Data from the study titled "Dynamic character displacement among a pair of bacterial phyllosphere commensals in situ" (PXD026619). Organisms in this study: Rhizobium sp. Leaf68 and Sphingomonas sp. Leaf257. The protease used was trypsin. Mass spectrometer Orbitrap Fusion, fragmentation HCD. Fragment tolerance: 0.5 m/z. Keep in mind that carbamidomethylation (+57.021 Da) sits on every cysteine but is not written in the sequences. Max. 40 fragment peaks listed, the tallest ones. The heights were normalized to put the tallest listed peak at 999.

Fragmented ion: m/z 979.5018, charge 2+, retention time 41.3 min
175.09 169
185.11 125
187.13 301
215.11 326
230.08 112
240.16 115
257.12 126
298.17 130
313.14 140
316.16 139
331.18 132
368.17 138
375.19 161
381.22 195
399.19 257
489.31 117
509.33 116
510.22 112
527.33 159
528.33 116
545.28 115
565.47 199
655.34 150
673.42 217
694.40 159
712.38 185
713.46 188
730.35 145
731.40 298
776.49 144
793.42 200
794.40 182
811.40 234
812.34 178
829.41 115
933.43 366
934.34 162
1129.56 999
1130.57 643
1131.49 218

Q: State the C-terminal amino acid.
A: Arginine (R).

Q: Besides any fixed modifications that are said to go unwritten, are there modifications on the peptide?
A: None to report.

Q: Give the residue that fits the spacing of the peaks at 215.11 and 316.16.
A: The spacing of 101.05 matches threonine (T), whose residue mass is 101.05.

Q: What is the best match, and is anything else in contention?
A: TLTTQQGVPVSDNQNSLR (0.99)

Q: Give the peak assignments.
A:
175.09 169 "y1"
185.11 125 "?"
187.13 301 "a2"
215.11 326 "b2"
230.08 112 "?"
240.16 115 "?"
257.12 126 "?"
298.17 130 "b3-H2O"
313.14 140 "?"
316.16 139 "b3"
331.18 132 "?"
368.17 138 "?"
375.19 161 "y3"
381.22 195 "?"
399.19 257 "b4-H2O"
489.31 117 "y4"
509.33 116 "?"
510.22 112 "?"
527.33 159 "b5-H2O"
528.33 116 "?"
545.28 115 "b5"
565.47 199 "y10^2"
655.34 150 "b6-H2O"
673.42 217 "b6"
694.40 159 "?"
712.38 185 "b7-H2O"
713.46 188 "b7-NH3 or y6-H2O"
730.35 145 "b7"
731.40 298 "y6"
776.49 144 "?"
793.42 200 "?"
794.40 182 "?"
811.40 234 "b8-H2O"
812.34 178 "?"
829.41 115 "b8"
933.43 366 "y8"
934.34 162 "y8 M+1"
1129.56 999 "y10"
1130.57 643 "y10 M+1"
1131.49 218 "?"

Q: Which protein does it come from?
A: Catalase (N4G62_00010, A0ABU5LKE7, Sphingomonas sanguinis), residues 53 to 70.